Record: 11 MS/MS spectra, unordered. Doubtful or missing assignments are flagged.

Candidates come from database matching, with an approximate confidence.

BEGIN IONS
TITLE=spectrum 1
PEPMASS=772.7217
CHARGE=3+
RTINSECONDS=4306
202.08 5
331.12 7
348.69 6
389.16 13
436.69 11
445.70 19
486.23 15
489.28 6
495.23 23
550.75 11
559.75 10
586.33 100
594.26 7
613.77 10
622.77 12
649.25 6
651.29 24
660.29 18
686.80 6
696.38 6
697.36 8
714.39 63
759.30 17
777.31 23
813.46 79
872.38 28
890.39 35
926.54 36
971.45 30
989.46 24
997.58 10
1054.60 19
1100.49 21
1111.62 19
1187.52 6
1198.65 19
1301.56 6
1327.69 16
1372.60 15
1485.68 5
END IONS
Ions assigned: {"489.28": "y4", "1198.65": "y10", "1327.69": "y11 +E", "989.46": "b8", "495.23": "b8(2+)", "559.75": "b9(2+) +E", "971.45": "b16(2+)", "486.23": "b8-H2O(2+)", "1100.49": "b9-H2O", "550.75": "b9-H2O(2+)"}
Best hit: HPNDYFSKEASKLYFNSLR
How sure: less likely

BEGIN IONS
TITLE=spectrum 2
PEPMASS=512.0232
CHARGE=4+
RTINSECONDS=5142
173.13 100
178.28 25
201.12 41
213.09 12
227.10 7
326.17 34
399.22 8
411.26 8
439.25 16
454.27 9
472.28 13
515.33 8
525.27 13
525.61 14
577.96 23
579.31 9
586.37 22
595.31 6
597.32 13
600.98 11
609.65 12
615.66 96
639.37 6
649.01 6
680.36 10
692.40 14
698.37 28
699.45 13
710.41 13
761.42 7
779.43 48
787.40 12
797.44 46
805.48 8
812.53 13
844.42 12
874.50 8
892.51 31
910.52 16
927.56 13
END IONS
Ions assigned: no assignments
Best hit: unidentified

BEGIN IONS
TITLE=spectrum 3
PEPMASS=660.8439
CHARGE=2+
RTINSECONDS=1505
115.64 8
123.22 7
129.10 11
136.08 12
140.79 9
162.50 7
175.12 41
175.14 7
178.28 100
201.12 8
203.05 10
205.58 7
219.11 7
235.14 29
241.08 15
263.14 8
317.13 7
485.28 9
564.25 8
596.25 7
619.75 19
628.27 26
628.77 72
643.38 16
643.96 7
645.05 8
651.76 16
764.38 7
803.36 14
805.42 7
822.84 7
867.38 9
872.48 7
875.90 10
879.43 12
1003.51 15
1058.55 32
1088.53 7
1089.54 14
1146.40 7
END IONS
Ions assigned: {"643.38": "y6", "872.48": "y8 +TQ", "1058.55": "y10 +GE", "263.14": "b2 +YV", "129.10": "y1-H2O", "235.14": "a2", "136.08": "imm(Y)"}
Best hit: YVGETQPTGQIK
How sure: more likely than not

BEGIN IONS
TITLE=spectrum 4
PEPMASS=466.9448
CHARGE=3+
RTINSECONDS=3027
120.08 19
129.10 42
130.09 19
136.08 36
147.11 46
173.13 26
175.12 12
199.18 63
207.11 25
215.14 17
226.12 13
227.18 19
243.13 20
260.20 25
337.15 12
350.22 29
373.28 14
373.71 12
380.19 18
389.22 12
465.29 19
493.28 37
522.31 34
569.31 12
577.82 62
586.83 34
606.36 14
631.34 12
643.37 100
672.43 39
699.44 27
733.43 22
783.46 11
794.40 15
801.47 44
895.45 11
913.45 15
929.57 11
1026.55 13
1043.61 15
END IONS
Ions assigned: no assignments
Best hit: no confident match

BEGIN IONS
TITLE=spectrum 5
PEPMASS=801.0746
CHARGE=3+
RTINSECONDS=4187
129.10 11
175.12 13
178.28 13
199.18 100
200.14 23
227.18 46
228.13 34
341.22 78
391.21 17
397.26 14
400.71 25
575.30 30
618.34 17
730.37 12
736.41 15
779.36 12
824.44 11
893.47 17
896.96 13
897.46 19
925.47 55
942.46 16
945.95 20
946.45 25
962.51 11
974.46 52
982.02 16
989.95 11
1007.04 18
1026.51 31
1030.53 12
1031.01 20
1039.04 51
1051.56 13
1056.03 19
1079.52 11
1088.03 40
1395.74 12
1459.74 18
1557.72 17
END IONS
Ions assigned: no assignments
Best hit: not identified

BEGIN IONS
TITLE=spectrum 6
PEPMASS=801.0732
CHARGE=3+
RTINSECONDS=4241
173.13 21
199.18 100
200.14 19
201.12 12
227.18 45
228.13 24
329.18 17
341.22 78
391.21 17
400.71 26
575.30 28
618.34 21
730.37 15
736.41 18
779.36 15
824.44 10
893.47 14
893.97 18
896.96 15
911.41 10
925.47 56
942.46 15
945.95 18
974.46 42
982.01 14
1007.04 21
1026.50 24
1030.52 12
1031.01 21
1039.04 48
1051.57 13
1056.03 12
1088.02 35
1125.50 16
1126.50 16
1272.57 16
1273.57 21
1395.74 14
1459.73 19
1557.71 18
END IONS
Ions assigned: no assignments
Best hit: no peptide assigned

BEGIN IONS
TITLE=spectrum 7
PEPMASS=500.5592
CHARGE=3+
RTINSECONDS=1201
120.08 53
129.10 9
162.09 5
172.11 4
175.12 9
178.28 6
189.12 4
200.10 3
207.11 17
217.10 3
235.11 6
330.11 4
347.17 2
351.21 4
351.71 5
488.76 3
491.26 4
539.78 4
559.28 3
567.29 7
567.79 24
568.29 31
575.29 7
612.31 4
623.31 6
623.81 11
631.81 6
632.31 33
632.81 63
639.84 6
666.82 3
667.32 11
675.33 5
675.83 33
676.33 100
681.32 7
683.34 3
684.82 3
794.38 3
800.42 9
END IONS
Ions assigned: no assignments
Best hit: not identified

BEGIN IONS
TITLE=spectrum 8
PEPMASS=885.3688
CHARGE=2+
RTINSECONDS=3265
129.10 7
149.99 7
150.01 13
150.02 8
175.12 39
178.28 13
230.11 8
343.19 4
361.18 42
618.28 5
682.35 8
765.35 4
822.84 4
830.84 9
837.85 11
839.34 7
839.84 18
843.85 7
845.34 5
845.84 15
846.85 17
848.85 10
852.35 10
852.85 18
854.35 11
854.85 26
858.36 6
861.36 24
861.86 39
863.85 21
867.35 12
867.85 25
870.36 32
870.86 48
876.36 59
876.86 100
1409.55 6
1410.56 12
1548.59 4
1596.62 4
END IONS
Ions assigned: no assignments
Best hit: unknown

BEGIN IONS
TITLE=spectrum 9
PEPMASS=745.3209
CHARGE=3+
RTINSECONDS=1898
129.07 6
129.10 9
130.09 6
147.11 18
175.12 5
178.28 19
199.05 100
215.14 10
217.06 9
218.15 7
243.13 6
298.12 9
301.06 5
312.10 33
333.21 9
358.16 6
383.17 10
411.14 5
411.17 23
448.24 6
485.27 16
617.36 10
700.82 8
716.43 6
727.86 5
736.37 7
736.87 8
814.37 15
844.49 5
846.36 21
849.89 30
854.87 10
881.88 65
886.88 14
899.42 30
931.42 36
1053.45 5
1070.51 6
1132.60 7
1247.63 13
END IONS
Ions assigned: no assignments
Best hit: no peptide assigned

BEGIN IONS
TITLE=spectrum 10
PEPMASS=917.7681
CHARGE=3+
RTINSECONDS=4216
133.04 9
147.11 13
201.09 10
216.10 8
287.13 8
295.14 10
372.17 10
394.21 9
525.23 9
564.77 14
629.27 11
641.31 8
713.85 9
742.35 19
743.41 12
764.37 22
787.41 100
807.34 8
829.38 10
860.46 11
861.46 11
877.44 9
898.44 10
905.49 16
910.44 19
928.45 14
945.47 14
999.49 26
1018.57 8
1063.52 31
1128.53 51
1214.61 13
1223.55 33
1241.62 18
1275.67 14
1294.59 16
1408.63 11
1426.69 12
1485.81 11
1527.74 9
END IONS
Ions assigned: no assignments
Best hit: no confident match

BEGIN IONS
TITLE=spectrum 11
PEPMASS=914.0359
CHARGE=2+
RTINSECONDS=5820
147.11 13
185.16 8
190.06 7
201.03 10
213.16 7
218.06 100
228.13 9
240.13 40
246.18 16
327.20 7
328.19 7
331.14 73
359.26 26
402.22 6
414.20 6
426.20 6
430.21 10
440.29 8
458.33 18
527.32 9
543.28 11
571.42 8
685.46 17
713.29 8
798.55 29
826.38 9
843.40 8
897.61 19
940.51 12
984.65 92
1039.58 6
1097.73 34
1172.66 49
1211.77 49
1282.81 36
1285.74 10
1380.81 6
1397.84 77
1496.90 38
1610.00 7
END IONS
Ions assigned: no assignments
Best hit: no confident match

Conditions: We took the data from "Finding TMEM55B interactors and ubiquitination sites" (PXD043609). The analysed material came from Homo sapiens. Sample details: strain: U2OS; material: cells; genotype: overexpression of TMEM55B-GFP; extract: GFP immunoprecipitation, gel bands. The sample was digested using trypsin. The measurements used Orbitrap Fusion Lumos as the mass spectrometer and HCD for fragmentation.